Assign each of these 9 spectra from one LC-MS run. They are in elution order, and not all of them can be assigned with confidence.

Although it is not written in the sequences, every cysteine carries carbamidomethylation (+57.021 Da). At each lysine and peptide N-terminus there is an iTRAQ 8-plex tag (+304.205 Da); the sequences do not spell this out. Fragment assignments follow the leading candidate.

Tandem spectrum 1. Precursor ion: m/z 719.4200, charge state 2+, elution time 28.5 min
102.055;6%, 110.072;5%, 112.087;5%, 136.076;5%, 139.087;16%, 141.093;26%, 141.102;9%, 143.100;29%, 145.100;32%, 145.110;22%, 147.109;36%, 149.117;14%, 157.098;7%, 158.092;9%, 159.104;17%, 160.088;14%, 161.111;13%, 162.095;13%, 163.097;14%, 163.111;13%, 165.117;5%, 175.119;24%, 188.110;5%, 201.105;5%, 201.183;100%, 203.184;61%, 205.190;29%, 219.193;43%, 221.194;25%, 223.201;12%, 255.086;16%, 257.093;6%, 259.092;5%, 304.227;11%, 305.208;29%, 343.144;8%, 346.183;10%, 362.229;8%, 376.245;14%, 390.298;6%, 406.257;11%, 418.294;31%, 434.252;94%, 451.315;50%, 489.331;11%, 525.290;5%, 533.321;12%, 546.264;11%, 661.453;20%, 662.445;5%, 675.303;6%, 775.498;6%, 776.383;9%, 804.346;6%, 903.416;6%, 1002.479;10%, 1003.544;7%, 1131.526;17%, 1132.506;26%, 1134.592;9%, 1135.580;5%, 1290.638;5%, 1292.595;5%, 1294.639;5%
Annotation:
* 451.315 = y1
* 661.453 = y3
* 775.498 = y4
* 434.252 = b1
* 776.383 = b4
* 406.257 = a1
* 102.055 = imm E
* 305.208 = tag ion
Peptide: EPMNPIK selected as M+1 (prob. 0.95)
Calculated monoisotopic mass: 1435.8318 Da
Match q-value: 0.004
Taxon: Homo sapiens

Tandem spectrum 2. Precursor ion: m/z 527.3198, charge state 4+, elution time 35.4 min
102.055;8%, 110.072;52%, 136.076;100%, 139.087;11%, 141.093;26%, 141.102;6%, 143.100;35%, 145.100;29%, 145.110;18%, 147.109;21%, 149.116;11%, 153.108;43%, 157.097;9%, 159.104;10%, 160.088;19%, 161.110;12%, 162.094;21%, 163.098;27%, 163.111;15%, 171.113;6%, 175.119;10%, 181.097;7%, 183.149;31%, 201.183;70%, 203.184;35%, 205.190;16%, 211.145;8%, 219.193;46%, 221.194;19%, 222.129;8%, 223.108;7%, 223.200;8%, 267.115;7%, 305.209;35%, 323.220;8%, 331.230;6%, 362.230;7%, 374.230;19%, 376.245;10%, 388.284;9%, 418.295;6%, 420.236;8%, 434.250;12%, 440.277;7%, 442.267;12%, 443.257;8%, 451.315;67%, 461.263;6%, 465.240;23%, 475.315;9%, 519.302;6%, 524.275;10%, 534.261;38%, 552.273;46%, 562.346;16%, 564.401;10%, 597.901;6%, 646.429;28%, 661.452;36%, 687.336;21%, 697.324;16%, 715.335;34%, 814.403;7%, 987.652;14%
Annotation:
* 451.315 = y1
* 564.401 = y2
* 661.452 = y3
* 331.230 = y3++
* 597.901 = y5++
* 646.429 = y6++
* 465.240 = b1
* 552.273 = b2
* 715.335 = b3
* 814.403 = b4
* 534.261 = b2-H2O
* 697.324 = b3-H2O
* 524.275 = a2
* 687.336 = a3
* 136.076 = imm Y
* 305.209 = tag ion
Peptide: CSYVPTKPIK selected as M+1 (prob. 0.99)
Calculated monoisotopic mass: 2104.2483 Da
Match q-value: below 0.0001
Taxon: Homo sapiens

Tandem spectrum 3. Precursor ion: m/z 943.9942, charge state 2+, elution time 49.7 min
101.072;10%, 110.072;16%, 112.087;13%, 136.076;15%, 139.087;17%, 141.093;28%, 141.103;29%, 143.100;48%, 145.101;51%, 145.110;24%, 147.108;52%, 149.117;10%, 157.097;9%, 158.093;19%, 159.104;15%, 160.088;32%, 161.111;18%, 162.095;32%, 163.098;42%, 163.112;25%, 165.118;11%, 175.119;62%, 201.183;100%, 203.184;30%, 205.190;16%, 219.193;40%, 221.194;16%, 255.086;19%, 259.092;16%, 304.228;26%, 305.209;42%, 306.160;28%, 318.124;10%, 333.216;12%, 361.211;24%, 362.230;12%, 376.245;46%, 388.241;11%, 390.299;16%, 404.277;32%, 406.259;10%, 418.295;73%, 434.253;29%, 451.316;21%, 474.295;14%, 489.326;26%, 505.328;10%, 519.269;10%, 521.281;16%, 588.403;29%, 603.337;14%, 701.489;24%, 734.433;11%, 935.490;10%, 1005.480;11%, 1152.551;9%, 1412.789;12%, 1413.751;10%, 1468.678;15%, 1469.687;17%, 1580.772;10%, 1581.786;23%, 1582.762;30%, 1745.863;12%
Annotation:
* 175.119 = y1
* 519.269 = y4
* 1005.480 = y9
* 1152.551 = y10
* 1468.678 = y13
* 418.295 = b1
* 505.328 = b2
* 734.433 = b4
* 158.093 = y1-NH3
* 318.124 = y2-NH3
* 390.299 = a1
* 101.072 = imm Q
* 112.087 = imm R-NH3
* 1469.687 = y13 13C
Peptide: LSTQFTAANELACR selected as M+1 (prob. 0.80)

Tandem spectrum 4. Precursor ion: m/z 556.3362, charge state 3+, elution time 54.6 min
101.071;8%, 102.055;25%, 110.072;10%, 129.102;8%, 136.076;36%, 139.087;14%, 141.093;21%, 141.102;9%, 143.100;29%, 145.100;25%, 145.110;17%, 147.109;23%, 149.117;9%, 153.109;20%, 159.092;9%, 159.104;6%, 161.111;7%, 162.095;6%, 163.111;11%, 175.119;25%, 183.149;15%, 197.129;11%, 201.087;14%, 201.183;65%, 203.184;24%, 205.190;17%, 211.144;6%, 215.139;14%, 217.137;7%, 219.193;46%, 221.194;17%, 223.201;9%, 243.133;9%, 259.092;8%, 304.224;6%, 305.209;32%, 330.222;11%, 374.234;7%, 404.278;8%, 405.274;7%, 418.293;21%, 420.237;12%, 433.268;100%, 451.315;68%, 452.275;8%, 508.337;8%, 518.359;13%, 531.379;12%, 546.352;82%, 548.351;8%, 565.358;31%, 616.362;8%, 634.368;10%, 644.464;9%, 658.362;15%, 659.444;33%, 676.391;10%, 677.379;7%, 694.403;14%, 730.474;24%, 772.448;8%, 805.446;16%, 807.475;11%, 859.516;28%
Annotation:
* 451.315 = y1
* 565.358 = y2
* 694.403 = y3
* 807.475 = y4
* 433.268 = b1
* 546.352 = b2
* 659.444 = b3
* 730.474 = b4
* 859.516 = b5
* 676.391 = y3-H2O
* 677.379 = y3-NH3
* 405.274 = a1
* 518.359 = a2
* 101.071 = imm Q
* 102.055 = imm E
* 305.209 = tag ion
Peptide: QLIAELENK selected as M+1 (prob. 0.99)
Calculated monoisotopic mass: 1664.9922 Da
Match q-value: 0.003

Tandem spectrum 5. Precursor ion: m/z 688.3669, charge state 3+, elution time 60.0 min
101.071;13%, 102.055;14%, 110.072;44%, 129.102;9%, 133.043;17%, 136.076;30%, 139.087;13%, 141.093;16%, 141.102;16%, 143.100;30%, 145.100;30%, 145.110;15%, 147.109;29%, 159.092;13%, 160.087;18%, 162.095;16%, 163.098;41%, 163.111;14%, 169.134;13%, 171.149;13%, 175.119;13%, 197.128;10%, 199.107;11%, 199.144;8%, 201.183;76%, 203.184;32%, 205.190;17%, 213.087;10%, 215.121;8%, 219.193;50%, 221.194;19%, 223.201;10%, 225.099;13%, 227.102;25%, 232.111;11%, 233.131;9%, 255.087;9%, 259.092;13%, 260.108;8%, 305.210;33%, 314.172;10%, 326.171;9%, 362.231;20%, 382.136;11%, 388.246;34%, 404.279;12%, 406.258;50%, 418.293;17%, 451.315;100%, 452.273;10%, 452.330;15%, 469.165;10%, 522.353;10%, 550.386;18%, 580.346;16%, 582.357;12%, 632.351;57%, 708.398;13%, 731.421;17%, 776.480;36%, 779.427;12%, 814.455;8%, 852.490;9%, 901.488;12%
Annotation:
* 451.315 = y1
* 582.357 = y2
* 452.273 = b1
* 580.346 = b2
* 708.398 = b3
* 779.427 = b4
* 101.071 = imm Q
* 102.055 = imm E
* 305.210 = tag ion
Peptide: FQQAQEELAEMK selected as M+3 (prob. 0.35) / FQQAQ[+0.9840]EELAEMK selected as M+2 (prob. 0.10)
Deamidation and a 13C precursor both add about 1 Da.

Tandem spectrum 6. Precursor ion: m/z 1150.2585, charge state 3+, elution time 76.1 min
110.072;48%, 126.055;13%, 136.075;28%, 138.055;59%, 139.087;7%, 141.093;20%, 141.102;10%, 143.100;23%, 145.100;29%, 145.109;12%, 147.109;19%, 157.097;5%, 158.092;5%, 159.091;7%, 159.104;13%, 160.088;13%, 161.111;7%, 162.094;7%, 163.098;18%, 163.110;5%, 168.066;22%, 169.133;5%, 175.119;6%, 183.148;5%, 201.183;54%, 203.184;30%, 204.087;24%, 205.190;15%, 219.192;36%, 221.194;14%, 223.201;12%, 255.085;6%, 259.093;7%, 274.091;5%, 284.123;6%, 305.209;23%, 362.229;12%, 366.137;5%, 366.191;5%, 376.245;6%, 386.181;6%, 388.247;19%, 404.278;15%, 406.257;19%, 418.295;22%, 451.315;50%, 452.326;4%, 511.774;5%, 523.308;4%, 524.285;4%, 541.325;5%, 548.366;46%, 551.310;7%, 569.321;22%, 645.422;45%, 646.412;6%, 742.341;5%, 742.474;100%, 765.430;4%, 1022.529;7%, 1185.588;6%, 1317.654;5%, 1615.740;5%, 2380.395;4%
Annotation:
* 451.315 = y1
* 548.366 = y2
* 645.422 = y3
* 742.474 = y4
* 406.257 = b1
* 569.321 = b2
* 765.430 = b4
* 1022.529 = b6
* 1185.588 = b7
* 551.310 = b2-H2O
* 541.325 = a2
* 386.181 = int. THF
* 110.072 = imm H
* 136.075 = imm Y
* 305.209 = tag ion
Peptide: TYPVQEYFLEDCIQMTHFVPPPK selected as M+1 (prob. 0.90)
Calculated monoisotopic mass: 3446.7504 Da
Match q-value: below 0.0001
Taxon: Homo sapiens

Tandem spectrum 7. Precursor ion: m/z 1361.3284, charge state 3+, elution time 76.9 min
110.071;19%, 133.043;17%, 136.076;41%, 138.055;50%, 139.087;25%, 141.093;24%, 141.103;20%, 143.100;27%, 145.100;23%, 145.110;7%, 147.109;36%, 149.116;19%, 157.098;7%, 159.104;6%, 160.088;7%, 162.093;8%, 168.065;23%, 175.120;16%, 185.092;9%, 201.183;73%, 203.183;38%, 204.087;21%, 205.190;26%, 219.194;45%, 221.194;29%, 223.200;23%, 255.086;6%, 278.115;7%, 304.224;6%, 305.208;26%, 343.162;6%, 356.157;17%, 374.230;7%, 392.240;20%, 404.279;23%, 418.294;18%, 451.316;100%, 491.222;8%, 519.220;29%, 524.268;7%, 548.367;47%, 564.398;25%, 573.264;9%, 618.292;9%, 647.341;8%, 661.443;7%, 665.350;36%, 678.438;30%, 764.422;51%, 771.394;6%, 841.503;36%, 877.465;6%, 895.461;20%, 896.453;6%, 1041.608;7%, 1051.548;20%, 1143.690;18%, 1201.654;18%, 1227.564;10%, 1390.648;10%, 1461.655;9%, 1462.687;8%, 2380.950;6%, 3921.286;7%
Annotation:
* 451.316 = y1
* 564.398 = y2
* 678.438 = y3
* 841.503 = y4
* 1041.608 = y6
* 1201.654 = y7
* 1462.687 = y24++
* 392.240 = b1
* 665.350 = b3
* 764.422 = b4
* 895.461 = b5
* 1227.564 = b8
* 1390.648 = b9
* 1461.655 = b10
* 647.341 = b3-H2O
* 877.465 = b5-H2O
* 356.157 = int. PSGN
* 133.043 = imm C(cam)
* 136.076 = imm Y
* 305.208 = tag ion
Peptide: SSWVMTCAYAPSGNYVACGGLDNICSIYNLK selected as M+2 (prob. 0.80)

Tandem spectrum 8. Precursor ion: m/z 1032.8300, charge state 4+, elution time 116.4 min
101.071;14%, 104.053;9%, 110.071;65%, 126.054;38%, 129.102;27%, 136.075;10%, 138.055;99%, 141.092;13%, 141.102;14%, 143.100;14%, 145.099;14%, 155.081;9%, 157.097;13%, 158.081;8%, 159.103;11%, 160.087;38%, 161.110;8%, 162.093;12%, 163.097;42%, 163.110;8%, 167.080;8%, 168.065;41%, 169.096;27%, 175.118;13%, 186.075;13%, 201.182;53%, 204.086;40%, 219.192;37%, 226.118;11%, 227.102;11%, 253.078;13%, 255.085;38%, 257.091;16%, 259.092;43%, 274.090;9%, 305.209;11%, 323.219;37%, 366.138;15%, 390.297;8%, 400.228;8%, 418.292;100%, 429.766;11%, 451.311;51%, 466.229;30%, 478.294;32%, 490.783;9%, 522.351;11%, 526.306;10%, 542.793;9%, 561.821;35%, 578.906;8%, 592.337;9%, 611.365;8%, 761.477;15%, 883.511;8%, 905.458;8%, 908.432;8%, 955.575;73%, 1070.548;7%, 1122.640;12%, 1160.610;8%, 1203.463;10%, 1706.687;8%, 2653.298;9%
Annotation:
* 451.311 = y1
* 522.351 = y2
* 761.477 = y5
* 429.766 = y6++
* 955.575 = y7
* 478.294 = y7++
* 418.292 = b1
* 883.511 = b6
* 1122.640 = b9
* 390.297 = a1
* 466.229 = int. PPGVD
* 101.071 = imm Q
* 305.209 = tag ion
Peptide: LPPGVDPAAVTSALSPEGVLSIQAAPASAQAPPPAAAK selected as M+2 (prob. 0.55)

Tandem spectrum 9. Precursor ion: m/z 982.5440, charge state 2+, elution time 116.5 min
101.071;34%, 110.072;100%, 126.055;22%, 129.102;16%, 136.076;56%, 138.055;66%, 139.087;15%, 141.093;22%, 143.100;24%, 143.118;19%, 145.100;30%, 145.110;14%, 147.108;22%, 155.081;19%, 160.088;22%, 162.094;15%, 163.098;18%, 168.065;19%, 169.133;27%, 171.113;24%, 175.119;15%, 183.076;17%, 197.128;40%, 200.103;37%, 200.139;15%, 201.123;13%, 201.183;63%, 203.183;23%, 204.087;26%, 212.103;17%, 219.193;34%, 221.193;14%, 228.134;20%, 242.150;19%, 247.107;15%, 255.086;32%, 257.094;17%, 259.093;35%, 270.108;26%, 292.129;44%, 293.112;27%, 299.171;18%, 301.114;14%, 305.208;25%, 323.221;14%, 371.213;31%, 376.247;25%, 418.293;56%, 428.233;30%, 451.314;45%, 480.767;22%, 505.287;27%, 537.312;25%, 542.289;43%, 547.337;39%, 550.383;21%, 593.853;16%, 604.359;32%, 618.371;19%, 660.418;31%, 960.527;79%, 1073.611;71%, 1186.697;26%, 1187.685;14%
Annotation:
* 418.293 = b1
* 547.337 = b2
* 660.418 = b3
* 960.527 = b6
* 1073.611 = b7
* 1186.697 = b8
* 292.129 = y2-H2O
* 293.112 = y2-NH3
* 242.150 = int. AVA
* 299.171 = int. IGQ
* 301.114 = int. GQD
* 101.071 = imm Q
* 136.076 = imm Y
Peptide: LEIGQDLIQVAVAQY (prob. 0.65)

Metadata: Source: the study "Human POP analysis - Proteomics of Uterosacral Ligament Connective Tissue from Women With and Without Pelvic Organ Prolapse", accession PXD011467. Organism(s): Homo sapiens. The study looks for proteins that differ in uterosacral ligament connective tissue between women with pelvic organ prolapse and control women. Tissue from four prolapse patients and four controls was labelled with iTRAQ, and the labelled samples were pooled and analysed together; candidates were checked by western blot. Experimental condition: material: uterosacral ligament connective tissue. Cleaved with trypsin. The experiment used Q Exactive as its mass spectrometer.